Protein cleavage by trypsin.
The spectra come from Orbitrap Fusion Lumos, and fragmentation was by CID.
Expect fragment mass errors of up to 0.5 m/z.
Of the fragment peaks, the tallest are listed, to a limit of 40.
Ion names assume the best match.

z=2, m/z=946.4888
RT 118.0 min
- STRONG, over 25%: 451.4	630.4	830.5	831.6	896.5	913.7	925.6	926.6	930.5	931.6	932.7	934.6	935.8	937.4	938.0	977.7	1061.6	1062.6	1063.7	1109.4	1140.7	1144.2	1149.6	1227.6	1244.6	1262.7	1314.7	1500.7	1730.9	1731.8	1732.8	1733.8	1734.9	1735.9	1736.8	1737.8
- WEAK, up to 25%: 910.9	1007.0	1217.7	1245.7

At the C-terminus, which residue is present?
Arginine, i.e. R.

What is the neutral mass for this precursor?
Neutral mass = 2 × (m/z − 1.00728) = 1890.963 Da.

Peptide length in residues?
The peptide has 13 residues.

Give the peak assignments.
630.4 y5 | 830.5 y7 | 977.7 y8 | 1140.7 y9 | 1227.6 y10 | 1314.7 y11 | 1500.7 y12 | 1062.6 b6 | 1149.6 b7 | 1262.7 b8 | 1244.6 b8-H2O | 937.4 precursor-H2O^2+ | 831.6 y7 13C | 1063.7 b6 13C | 1245.7 b8-H2O 13C

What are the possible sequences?
[+304.2071]-SWSSYFSLPNPFR
Est. probability: 99%